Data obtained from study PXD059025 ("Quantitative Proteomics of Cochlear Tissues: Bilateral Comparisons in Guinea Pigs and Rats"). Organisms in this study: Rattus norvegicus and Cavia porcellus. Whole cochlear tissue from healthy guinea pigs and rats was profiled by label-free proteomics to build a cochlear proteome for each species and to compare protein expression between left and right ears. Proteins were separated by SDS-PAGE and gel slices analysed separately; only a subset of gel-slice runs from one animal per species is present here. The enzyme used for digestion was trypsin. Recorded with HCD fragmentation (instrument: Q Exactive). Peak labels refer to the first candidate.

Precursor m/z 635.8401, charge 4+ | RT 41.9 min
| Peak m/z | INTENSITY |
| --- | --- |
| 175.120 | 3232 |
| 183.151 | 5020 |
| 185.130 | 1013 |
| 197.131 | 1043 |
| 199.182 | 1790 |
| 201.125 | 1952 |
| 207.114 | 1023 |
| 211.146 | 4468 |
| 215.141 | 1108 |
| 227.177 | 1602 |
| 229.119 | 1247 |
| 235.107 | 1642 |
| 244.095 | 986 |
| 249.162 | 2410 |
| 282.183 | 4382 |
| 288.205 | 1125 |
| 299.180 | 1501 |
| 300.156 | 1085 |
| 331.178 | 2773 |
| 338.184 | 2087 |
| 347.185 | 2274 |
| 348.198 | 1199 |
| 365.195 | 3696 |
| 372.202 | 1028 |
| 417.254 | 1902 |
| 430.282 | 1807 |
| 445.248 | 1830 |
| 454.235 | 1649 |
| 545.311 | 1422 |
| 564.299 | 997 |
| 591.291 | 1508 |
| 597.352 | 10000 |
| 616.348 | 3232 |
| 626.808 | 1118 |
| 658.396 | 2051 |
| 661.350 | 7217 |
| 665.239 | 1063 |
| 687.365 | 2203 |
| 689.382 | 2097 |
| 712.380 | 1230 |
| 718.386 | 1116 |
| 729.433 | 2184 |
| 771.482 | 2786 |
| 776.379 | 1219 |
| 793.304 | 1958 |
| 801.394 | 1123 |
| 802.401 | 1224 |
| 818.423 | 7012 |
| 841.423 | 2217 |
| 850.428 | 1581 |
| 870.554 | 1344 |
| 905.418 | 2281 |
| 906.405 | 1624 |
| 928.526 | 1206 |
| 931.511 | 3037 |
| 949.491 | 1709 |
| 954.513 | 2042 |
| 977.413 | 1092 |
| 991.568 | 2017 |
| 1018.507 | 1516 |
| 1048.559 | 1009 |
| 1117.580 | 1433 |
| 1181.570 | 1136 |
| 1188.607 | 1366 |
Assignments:
y1 +R: 175.120
y4 +KM[+15.9949]N: 564.299
y5 +P: 661.350
y5++: 331.178
y6 +D: 776.379
y7 +E: 905.418
y8 +I: 1018.507
y9 +Y: 1181.570
y9++: 591.291
y10++ +A: 626.808
b3 +NLH: 365.195
b6 +PLN: 689.382
b7 +E: 818.423
b8 +L: 931.511
y3-CH4SO: 372.202
y5-CH4SO: 597.352
y5-CH4SO++: 299.180
y6-CH4SO: 712.380
y7-CH4SO: 841.423
y8-CH4SO: 954.513
y10-CH4SO: 1188.607
b3-H2O: 347.185
b7-NH3: 801.394
b19-H2O++: 1117.580
internal-PLA: 282.183
internal-LAY: 348.198
internal-PLAY: 445.248
internal-PLNE: 454.235
Proposed sequence: NLHPLNELFPLAYIEDPKM[+15.9949]NR
Assignment confidence: 0.99
Monoisotopic mass: 2539.2893 Da | Matched intensity: 53% | Cleavages seen: 12 of 20 | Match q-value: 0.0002 | Measured neutral mass: 2539.331 Da | Residues whose order the peaks leave open: N1-H3, P4-N6, F9-L11, K18-N20